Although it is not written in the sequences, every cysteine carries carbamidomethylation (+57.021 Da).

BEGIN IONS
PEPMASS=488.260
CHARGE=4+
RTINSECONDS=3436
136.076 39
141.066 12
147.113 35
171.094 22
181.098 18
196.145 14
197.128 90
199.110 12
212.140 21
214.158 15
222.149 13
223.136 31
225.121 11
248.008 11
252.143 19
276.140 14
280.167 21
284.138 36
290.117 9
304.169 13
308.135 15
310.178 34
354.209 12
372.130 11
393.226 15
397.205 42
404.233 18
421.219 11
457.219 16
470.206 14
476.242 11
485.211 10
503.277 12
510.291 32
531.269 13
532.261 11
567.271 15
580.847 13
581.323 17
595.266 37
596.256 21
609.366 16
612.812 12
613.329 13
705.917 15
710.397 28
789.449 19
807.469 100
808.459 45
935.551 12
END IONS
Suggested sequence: QLSM(ox)HIAAM(ox)KPTVLSYK, probability 0.50; QISM(ox)HIAAM(ox)KPTVLSYK, probability 0.50
The I/L forms fit the peaks equally well.
Peak annotations for the leading candidate: 136.076 is immonium Y | 147.113 is y1 | 199.110 is y3^2 | 214.158 is a2 | 225.121 is b2-NH3 | 276.140 is int M(ox)K | 290.117 is int AAM(ox) | 310.178 is y2 | 393.226 is int HIAA | 397.205 is y3 | 404.233 is y7^2 | 510.291 is y4 | 595.266 is b5-H2O | 596.256 is b5-NH3 | 609.366 is y5 | 710.397 is y6 | 789.449 is y7-H2O | 807.469 is y7 | 935.551 is y8

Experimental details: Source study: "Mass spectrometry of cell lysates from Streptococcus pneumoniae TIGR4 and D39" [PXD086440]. Species listed for the study: Streptococcus pneumoniae TIGR4 and Streptococcus pneumoniae D39. Conditions of this sample: strain: TIGR4; genotype: wild type; material: cell lysate; extract: size-exclusion fractions 4-5, >10 kDa, SDS-PAGE band. enzyme=trypsin. Instrument of acquisition: Q Exactive HF.